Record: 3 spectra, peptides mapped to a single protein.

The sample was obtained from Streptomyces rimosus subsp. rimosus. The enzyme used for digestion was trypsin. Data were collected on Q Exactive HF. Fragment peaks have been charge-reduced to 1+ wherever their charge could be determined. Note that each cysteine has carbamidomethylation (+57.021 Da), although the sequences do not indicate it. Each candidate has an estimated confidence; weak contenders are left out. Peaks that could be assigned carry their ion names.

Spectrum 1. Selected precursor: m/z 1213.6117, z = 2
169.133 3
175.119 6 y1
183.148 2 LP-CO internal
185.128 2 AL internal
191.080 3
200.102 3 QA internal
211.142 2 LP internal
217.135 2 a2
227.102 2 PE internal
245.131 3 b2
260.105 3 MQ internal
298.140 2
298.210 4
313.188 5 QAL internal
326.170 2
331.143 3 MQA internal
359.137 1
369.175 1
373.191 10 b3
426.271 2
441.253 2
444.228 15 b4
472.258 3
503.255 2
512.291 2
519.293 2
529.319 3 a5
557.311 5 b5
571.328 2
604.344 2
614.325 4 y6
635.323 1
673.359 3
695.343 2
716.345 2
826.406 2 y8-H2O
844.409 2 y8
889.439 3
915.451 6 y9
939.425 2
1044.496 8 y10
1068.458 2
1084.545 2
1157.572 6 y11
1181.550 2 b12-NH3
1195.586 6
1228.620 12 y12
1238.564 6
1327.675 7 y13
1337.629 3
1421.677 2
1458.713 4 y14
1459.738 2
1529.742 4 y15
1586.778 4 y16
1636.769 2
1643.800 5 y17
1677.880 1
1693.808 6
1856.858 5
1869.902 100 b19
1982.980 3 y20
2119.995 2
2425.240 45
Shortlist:
1. LMQALPEGGAMVAIEATEGEVGPR (confident)

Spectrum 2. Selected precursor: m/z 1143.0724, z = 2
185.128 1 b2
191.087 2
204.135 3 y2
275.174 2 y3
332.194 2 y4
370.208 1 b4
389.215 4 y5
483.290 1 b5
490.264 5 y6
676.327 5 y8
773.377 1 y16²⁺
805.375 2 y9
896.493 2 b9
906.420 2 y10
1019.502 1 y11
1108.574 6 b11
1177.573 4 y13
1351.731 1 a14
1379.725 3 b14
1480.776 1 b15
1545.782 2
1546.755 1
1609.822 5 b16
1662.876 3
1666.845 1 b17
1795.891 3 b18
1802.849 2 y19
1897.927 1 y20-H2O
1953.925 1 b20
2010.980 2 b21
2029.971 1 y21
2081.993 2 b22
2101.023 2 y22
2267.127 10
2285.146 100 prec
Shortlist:
1. ALANLAADRPDSALTEGETGGAGK (confident)

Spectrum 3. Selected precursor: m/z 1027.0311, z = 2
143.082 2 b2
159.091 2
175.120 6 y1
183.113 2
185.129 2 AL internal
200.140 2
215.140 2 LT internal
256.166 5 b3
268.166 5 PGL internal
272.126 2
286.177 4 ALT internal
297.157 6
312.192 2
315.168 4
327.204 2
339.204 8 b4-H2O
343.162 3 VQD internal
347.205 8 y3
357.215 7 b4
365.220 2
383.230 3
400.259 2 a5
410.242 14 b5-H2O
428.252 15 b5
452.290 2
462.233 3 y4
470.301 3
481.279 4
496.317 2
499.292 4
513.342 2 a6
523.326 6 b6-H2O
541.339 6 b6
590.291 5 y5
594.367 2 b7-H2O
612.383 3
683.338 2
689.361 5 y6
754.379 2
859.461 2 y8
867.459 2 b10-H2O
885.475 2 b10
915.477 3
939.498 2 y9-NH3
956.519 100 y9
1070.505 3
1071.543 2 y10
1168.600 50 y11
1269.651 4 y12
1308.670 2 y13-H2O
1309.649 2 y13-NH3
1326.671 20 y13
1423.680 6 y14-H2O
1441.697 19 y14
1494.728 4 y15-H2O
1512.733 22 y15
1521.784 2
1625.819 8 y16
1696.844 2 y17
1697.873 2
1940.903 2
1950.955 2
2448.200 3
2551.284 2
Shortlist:
1. AALTALADGTPDPGLVQDTAR (confident)

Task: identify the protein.
Erythronolide synthase, modules 1 and 2 (eryA4, A0ABY3YT70).